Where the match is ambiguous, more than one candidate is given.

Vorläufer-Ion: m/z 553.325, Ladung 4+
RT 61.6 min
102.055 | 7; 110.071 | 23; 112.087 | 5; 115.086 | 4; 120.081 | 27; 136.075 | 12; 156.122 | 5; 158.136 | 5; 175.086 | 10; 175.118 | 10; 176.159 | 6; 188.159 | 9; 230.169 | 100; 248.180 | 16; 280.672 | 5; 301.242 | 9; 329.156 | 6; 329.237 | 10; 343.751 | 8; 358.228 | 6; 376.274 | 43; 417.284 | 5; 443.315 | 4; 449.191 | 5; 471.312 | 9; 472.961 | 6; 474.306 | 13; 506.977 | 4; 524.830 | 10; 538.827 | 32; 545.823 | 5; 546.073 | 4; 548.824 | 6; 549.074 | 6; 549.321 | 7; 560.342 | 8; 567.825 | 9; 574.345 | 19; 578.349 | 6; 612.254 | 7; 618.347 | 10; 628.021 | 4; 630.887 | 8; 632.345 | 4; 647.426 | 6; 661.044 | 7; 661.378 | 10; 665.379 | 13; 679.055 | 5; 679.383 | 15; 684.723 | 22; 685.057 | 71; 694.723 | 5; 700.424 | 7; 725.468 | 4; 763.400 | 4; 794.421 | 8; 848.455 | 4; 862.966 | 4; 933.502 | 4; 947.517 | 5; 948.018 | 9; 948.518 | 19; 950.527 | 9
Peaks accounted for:
102.06 E immonium
112.09 R-NH3 immonium
120.08 F immonium
230.17 whole tag
301.24 a1
329.24 b1
343.75 b2^2
376.27 y1
417.28 b3^2
472.96 b8^3
474.31 b4^2
538.83 b5^2
548.82 parent-H2O^4
549.07 parent-NH3^4
549.32 parent-NH3^4 isotope
560.34 y2-H2O
567.83 y7^2
574.35 b6^2
578.35 y2
628.02 y11^3
630.89 b7^2
632.35 y8^2
665.38 y3
700.42 b8-NH3^2
794.42 y4
933.50 y5-NH3
950.53 y5
What it could be:
- (+229.16)-VK(+229.16)FNEALRESW(+15.99)K(+229.16) (prob. 0.90)
Molecular formula: C93[13C]12H167N22[15N]3O26; Intensity explained: 51%; Bond coverage: 11 of 11; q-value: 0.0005

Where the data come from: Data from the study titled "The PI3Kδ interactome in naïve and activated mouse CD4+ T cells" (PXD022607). Sample origin: Mus musculus. Recorded for this sample: material: CD4+ T cell blasts; extract: streptavidin affinity purification; mixed: p110δ-AviTag vs control pull-down, unstimulated vs TCR-stimulated. The protein sample was treated with trypsin for digestion. The peptide ions were fragmented by HCD; the mass spectrometer was Q Exactive Plus.